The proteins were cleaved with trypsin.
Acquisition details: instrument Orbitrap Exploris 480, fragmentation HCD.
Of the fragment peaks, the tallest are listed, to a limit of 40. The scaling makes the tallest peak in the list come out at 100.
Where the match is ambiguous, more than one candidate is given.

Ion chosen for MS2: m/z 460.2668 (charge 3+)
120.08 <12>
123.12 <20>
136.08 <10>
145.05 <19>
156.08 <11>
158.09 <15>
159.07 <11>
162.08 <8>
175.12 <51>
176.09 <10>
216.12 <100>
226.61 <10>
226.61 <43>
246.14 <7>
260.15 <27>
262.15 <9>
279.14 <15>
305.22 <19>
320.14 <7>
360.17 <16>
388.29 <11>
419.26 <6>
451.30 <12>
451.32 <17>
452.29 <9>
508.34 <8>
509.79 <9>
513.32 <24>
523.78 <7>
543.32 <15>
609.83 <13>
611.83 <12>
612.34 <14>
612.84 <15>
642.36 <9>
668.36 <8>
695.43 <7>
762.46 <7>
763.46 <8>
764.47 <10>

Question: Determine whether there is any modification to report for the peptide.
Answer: Yes, this peptide has a TMTpro tag on the N-terminus.

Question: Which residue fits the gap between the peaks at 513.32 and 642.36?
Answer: It works out to 129.04, which fits glutamate (E) (residue mass 129.04).

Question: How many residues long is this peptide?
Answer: Length: 9 residues.

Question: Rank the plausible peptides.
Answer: (tmtpro)-FEREPAVAR (prob. 0.99)

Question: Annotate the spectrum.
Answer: 175.12 y1 | 513.32 y5 | 305.22 whole tag | 158.09 y1-NH3 | 120.08 imm F | 642.36 y6 | 452.29 b1